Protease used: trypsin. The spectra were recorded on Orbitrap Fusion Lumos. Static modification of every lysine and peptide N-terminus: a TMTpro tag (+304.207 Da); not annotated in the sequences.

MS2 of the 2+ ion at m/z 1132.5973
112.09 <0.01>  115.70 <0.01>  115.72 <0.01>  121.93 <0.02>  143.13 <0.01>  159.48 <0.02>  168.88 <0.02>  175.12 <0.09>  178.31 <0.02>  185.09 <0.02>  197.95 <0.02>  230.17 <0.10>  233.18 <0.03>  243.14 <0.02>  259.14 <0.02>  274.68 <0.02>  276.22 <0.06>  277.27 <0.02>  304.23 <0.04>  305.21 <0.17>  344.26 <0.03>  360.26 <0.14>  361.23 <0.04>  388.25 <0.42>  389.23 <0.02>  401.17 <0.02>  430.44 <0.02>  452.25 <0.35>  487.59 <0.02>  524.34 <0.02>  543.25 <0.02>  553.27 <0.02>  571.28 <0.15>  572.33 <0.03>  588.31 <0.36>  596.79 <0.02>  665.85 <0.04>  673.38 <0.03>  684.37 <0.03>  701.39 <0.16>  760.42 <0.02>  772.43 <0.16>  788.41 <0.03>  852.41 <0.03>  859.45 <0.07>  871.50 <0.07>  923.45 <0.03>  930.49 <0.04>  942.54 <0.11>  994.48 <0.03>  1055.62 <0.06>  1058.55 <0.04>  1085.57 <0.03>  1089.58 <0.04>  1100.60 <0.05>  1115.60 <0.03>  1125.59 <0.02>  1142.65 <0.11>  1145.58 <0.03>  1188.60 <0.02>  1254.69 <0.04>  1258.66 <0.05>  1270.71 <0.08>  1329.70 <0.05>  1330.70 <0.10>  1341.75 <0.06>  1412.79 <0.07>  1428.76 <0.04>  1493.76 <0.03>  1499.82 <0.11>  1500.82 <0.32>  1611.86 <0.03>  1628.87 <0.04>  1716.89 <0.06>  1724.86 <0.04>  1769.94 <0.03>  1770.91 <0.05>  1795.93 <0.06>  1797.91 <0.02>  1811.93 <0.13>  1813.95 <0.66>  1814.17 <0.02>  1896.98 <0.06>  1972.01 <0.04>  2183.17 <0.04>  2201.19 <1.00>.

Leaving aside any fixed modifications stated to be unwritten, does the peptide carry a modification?
Yes, the peptide is modified: oxidation on M1.

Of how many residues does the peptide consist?
Length: 19 residues.

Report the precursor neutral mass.
A neutral mass of 2263.180 Da follows from (m/z − 1.00728) × 2.

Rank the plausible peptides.
M(ox)PSESAAQSLAVALPSQTR (99%)

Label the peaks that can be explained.
y5 at 588.31; b1 at 452.25; cleaved tag at 305.21; y6 at 701.39; y7 at 772.43; y5-NH3 at 571.28; y11 at 1142.65; y15 at 1499.82; y9 at 942.54; y1 at 175.12; y12 at 1270.71; y8 at 871.50; b6-CH4SO at 859.45; y14 at 1412.79; y18-NH3 at 1795.93; y13 at 1341.75; y10 at 1055.62; p-CH4SO^2 at 1100.60; b11-CH4SO at 1329.70; b10-CH4SO at 1258.66; b7-CH4SO at 930.49; b17-NH3 at 1972.01; y16 at 1628.87; b8-CH4SO at 1058.55; b12-CH4SO at 1428.76; b5-CH4SO at 788.41; b5 at 852.41; b3-CH4SO at 572.33; b9-CH4SO at 1145.58; b6 at 923.45; b7 at 994.48; y6-NH3 at 684.37; y2-NH3 at 259.14; int(PSES) at 401.17; imm. R-NH3 at 112.09

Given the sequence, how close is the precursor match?
Using the theoretical m/z of 1132.5974, one obtains an error of -0.1 ppm.